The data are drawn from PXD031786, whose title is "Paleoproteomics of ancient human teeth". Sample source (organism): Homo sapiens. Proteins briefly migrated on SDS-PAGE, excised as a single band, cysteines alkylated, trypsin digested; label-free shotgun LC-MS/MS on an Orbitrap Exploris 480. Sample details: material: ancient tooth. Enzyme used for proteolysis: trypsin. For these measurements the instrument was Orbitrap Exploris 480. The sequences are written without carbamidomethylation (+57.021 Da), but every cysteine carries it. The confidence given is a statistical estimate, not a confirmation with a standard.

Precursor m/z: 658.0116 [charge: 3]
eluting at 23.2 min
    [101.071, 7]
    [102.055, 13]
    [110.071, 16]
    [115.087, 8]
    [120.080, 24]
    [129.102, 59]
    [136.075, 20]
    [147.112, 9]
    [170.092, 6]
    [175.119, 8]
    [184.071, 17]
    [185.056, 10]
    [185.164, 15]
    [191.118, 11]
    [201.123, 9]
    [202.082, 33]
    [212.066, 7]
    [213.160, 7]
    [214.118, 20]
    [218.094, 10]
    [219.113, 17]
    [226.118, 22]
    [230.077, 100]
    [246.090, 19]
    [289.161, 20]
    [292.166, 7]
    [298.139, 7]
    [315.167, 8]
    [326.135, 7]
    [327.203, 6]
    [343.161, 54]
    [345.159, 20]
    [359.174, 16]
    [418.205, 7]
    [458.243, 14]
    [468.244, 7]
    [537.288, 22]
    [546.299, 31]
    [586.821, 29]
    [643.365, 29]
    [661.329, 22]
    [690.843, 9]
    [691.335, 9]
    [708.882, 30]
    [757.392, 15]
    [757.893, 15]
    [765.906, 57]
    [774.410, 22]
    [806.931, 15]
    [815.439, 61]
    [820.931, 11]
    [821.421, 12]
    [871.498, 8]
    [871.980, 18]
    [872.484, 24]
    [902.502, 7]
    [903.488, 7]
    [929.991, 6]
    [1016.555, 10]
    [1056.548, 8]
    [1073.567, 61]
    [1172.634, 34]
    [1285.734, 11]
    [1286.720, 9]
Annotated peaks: {"175.119": "y1+ +R", "289.161": "y2+ +N", "418.205": "y3+ +E", "546.299": "y4+ +K", "661.329": "y5+ +D", "774.410": "y6+ +I", "902.502": "y7+ +K", "1016.555": "y8+ +N", "1073.567": "y9+ +G", "537.288": "y9++", "1172.634": "y10+ +V", "586.821": "y10++", "1285.734": "y11+ +L", "643.365": "y11++", "708.882": "y12++ +M", "765.906": "y13++ +N", "815.439": "y14++ +V", "871.980": "y15++ +I", "230.077": "b2+ +ND", "343.161": "b3+ +I", "1056.548": "y9-NH3+", "806.931": "y14-NH3++", "212.066": "b2-H2O+", "326.135": "b3-NH3+", "202.082": "a2+", "315.167": "a3+", "185.164": "int IV-CO", "213.160": "int IV", "214.118": "int VN", "218.094": "int NM-CO", "246.090": "int NM", "327.203": "int IVN", "345.159": "int VNM", "359.174": "int NML", "458.243": "int IVNM", "102.055": "imm. E", "872.484": "y15++ iso1"}
What it could be:
* NDIVNMLVGNKIDKENR (confident, 99%)
Modified residues: none
Formula: C82H142N26O28S
Precursor error: -3.9 ppm
Matched intensity: 71%
Backbone bonds with an ion: 15 of 16
Source protein: Ras-related protein Rab-18 (RAB18, Q9NP72)
Position in protein: 113-129
Precursor neutral mass: 1971.013 Da